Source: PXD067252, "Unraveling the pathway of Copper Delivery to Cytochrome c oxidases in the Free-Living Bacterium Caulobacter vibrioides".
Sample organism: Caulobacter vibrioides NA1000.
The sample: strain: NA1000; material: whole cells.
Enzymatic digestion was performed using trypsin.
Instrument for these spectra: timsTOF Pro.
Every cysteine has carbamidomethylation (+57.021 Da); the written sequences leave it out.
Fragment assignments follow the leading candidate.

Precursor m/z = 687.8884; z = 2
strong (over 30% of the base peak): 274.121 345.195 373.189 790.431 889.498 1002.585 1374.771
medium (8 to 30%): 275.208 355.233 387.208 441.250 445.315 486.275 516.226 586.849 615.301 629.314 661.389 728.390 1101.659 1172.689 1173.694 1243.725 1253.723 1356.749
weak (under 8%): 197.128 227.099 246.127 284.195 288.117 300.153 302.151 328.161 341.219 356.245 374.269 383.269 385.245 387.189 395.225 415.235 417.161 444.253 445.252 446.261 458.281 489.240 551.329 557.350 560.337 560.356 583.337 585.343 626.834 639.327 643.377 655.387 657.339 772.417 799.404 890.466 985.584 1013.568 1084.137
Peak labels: [(275.208, "y2"), (445.315, "y4"), (560.337, "y5"), (661.389, "y6"), (790.431, "y7"), (889.498, "y8"), (445.252, "y8^2+"), (1002.585, "y9"), (1101.659, "y10"), (551.329, "y10^2+"), (1172.689, "y11"), (586.849, "y11^2+"), (1243.725, "y12"), (274.121, "b3"), (373.189, "b4"), (486.275, "b5"), (585.343, "b6"), (643.377, "y6-H2O"), (772.417, "y7-H2O"), (387.208, "y7-NH3^2+"), (246.127, "a3"), (345.195, "a4"), (458.281, "a5"), (557.350, "a6"), (1374.771, "precursor"), (284.195, "int. AVL"), (288.117, "int. TDA"), (355.233, "int. AAVL"), (387.189, "int. TDAV"), (417.161, "int. ETDA")]
Top hit: MAAVLVETDAVKK
Chance of being right: 99%
Mods: none; Molecular formula: C60H107N15O19S; Theoretical neutral mass: 1373.7588 Da; Error: +2.5 ppm; Backbone bonds with an ion: 10 of 12; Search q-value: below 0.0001; Organism: Caulobacter vibrioides; Precursor neutral mass: 1373.762 Da; Order not fixed by the main ion series: A10-V11